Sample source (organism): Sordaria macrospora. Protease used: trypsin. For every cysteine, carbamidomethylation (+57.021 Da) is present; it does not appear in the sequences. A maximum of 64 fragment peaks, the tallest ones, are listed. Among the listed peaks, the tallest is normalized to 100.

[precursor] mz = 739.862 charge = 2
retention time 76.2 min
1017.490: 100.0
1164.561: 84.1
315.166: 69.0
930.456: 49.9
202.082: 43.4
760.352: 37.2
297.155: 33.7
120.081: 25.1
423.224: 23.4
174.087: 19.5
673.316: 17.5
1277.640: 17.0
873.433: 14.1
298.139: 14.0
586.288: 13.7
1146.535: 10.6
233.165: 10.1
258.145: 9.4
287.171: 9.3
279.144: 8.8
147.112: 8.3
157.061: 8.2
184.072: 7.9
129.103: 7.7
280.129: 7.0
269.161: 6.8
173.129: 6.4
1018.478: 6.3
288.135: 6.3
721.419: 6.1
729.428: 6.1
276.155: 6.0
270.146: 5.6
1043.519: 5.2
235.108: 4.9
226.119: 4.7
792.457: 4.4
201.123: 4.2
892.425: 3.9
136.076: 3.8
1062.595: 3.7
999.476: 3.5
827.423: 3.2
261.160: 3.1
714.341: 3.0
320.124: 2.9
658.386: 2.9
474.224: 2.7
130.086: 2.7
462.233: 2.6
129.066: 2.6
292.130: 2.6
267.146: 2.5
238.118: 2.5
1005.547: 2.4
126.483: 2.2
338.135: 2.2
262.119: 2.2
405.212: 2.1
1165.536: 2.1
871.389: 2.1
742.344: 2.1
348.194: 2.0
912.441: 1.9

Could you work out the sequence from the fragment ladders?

The precursor ion (m/z 739.862, charge 2+) has a neutral mass of 1477.709 Da.

From the C-terminus, the y series, with water plus one proton (19.018) as its origin:
y1 147.112: +128.094 = K
y2 276.155: +129.043 = E
y3 423.224: +147.069 = F
y4 586.288: +163.064 = Y
y5 673.316: +87.028 = S
y6 760.352: +87.036 = S
y7 873.433: +113.081 = L/I
y8 930.456: +57.023 = G
y9 1017.490: +87.034 = S
y10 1164.561: +147.071 = F
y11 1277.640: +113.079 = L/I
Remainder from the last y ion to MH+: 201.08 = a gap that fits N + S (order open)

b series, read from the N-terminus, beginning at a proton (1.007):
b2 202.082: +201.075 = a gap that fits N + S (order open)
b3 315.166: +113.084 = L/I
b4 462.233: +147.067 = F

Reading, N- to C-terminus: (201.075 Da)LFSGLSSYFEK (unresolved stretches are given as masses). Each L may be isoleucine.

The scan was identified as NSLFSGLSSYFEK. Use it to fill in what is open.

- NS: calculated 201.075, observed 201.075
The whole peptide comes to 1477.709 Da, against 1477.709 measured.

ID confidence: confident
Peak assignments:
mz,ion
147.11,y1+
276.16,y2+
423.22,y3+
586.29,y4+
673.32,y5+
760.35,y6+
873.43,y7+
930.46,y8+
1017.49,y9+
1164.56,y10+
1277.64,y11+
202.08,b2+
315.17,b3+
462.23,b4+
129.10,y1-H2O+
130.09,y1-NH3+
258.15,y2-H2O+
405.21,y3-H2O+
742.34,y6-H2O+
912.44,y8-H2O+
999.48,y9-H2O+
1146.54,y10-H2O+
184.07,b2-H2O+
297.16,b3-H2O+
298.14,b3-NH3+
174.09,a2+
287.17,a3+
173.13,int. SL-CO
201.12,int. SL
233.17,int. LF-CO
235.11,int. FS
261.16,int. LF
292.13,int. FSG
320.12,int. SSY-H2O
338.14,int. SSY
348.19,int. SLF
120.08,immonium F
136.08,immonium Y